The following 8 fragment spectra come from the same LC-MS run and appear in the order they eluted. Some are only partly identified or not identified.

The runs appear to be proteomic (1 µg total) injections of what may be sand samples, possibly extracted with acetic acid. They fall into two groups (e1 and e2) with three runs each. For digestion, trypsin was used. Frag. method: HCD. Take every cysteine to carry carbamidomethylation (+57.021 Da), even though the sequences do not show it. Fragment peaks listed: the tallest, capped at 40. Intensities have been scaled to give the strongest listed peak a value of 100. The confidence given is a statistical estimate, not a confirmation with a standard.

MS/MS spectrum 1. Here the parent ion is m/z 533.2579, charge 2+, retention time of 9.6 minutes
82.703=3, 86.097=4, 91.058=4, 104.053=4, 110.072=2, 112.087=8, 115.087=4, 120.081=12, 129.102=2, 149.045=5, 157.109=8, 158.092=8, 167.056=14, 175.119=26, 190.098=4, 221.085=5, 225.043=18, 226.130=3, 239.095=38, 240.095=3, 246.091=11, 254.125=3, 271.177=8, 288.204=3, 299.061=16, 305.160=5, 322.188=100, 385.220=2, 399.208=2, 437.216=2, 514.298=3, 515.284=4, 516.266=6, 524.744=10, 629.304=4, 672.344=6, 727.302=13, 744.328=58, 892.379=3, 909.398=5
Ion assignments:
322.188  y2
744.328  b6
175.119  y1
727.302  b6-NH3
120.081  imm F
524.744  parent-NH3(2+)
112.087  imm R-NH3
158.092  y1-NH3
157.109  y1-H2O
909.398  y7
305.160  y2-NH3
629.304  b5
254.125  b2-NH3
892.379  y7-NH3
437.216  y3
399.208  b3
ID: RNQTEDFR, high, 99%
Calculated mass: 1064.4999 Da
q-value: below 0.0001

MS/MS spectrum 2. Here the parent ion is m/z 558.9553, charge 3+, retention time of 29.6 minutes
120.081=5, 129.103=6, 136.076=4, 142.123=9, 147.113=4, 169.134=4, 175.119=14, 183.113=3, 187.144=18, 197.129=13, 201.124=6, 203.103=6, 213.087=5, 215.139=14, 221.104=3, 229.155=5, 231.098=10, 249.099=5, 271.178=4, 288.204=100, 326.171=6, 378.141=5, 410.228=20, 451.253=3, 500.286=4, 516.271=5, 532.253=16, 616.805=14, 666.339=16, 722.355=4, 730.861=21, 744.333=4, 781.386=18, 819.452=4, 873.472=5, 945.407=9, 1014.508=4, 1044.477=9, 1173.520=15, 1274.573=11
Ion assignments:
288.204  y2
730.861  y12(2+)
410.228  y6(2+)
781.386  y13(2+)
187.144  a2
666.339  y11(2+)
532.253  int. PDYR
215.139  b2
175.119  y1
616.805  y10(2+)
197.129  b2-H2O
231.098  int. TE
326.171  b3-H2O
203.103  int. TE-CO
516.271  y8(2+)
213.087  int. PD
744.333  int. PDYRPD
819.452  y6
722.355  y12-NH3(2+)
1014.508  y8-NH3
271.178  y2-NH3
500.286  y4
136.076  imm Y
ID: ITEVSNPDYRPDIR, high, 99%
Calculated mass: 1673.8373 Da
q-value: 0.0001

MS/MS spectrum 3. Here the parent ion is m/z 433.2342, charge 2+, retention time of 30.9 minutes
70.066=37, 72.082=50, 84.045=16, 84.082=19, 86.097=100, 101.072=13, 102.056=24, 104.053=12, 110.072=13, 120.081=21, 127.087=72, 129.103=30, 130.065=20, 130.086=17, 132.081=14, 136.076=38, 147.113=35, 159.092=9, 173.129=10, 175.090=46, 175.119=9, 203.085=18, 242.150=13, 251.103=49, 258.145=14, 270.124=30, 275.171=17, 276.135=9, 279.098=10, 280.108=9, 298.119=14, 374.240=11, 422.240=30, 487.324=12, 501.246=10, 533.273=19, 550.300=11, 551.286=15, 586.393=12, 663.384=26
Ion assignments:
86.097  imm L/I
175.090  a2
147.113  y1
422.240  y4
129.103  y1-H2O
663.384  y6
120.081  imm F
84.082  imm K-NH3
533.273  y5-NH3
203.085  b2
275.171  y3
130.086  y1-NH3
84.045  imm Q-NH3
258.145  y3-NH3
101.072  imm Q
104.053  imm M
550.300  y5
276.135  int. FGA
ID: AMIQFGAK, high, 99%
Calculated mass: 864.4528 Da
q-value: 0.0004

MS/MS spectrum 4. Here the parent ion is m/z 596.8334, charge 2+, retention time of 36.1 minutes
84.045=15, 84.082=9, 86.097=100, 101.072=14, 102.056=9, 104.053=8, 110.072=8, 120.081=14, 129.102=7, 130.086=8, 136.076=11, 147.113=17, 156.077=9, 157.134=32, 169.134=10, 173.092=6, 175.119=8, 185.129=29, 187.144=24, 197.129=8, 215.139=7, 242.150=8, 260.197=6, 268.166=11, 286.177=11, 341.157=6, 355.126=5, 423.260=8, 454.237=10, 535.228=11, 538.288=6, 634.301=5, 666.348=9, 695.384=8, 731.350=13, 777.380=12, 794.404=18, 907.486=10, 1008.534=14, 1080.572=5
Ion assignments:
86.097  imm L/I
157.134  a2
185.129  b2
187.144  int. TL-CO
794.404  y6
147.113  y1
84.045  imm Q-NH3
1008.534  y8
101.072  imm Q
777.380  y6-NH3
268.166  b3-H2O
136.076  imm Y
286.177  b3
907.486  y7
84.082  imm K-NH3
666.348  y5
130.086  y1-NH3
242.150  int. LQ
423.260  y3
197.129  int. TL-H2O
129.102  y1-H2O
215.139  int. TL
538.288  y4
260.197  y2
173.092  int. AT
ID: LATLQQDYIK, high, 99%
Calculated mass: 1191.6499 Da
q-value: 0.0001

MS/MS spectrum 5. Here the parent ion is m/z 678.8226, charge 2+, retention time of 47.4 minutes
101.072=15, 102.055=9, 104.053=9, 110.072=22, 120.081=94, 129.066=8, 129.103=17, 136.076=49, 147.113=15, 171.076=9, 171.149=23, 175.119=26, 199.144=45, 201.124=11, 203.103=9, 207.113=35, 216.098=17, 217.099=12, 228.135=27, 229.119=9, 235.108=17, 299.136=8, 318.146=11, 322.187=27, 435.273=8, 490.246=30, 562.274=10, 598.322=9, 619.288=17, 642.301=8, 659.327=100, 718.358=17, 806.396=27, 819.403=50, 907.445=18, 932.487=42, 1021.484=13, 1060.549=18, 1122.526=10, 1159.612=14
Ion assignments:
659.327  y5
120.081  imm F
207.113  a2
806.396  y6
175.119  y1
907.445  y7
216.098  int. TN
235.108  b2
1021.484  y8
217.099  b2-H2O
318.146  b3-H2O
1122.526  y9
562.274  y4
642.301  y5-NH3
ID: FSTNTFPSWNR, high, 99%
Calculated mass: 1355.6258 Da
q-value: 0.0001
Likely also present: VVVQLTVEPMSR/2 at m/z 679.38, with b2 199.144, y4 490.246, y5 619.288, y6 718.358, y7 819.403, y8 932.487, y9 1060.549, y10 1159.612

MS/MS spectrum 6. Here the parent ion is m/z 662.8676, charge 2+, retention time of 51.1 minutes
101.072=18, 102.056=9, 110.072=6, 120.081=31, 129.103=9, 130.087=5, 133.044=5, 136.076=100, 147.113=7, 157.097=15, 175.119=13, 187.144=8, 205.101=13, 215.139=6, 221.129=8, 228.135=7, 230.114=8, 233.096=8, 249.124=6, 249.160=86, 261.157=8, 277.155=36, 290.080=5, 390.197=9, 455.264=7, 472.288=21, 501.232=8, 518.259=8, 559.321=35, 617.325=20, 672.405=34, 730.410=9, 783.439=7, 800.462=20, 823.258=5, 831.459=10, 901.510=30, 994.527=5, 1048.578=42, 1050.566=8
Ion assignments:
136.076  imm Y
249.160  a2
1048.578  y9
277.155  b2
559.321  y5
672.405  y6
120.081  imm F
901.510  y8
472.288  y4
800.462  y7
101.072  imm Q
175.119  y1
230.114  int. TQ
221.129  int. FT-CO
783.439  y7-NH3
455.264  y4-NH3
249.124  int. FT
ID: YIFTQLSPVTR, high, 99%
Calculated mass: 1323.7187 Da
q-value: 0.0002
Likely also present: TMEGDCEVAYTIVQEGGK/3 at m/z 662.97, with y1 147.113, b2 233.096, y3 261.157, y4 390.197, y5 518.259, y6 617.325, y7 730.410, b7 823.258, y8 831.459, y9 994.527

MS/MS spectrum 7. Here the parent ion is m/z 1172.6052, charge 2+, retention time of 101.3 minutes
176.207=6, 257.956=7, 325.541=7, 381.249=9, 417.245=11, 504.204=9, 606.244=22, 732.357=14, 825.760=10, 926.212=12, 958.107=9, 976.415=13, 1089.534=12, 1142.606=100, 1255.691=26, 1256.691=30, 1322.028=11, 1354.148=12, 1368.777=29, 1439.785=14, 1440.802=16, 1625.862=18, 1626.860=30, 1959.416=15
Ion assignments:
1142.606  y10
1256.691  y11 M+1
1626.860  y15 M+1
1368.777  y12
1255.691  y11
606.244  b5
1625.862  y15
1439.785  y13
732.357  y6
976.415  b9
417.245  y3
ID: IDFDDLGEALLPLTVAEDELR, fairly high, 90%
Calculated mass: 2343.1846 Da
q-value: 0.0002

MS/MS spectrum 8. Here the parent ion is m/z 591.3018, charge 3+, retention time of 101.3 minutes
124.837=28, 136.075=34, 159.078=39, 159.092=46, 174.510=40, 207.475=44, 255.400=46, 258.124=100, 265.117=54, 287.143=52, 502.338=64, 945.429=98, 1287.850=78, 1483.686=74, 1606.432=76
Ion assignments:
945.429  y8
287.143  b2
159.092  imm W
ID: (+42.01)-MIIAWAVSSFQDHPK, low, 60%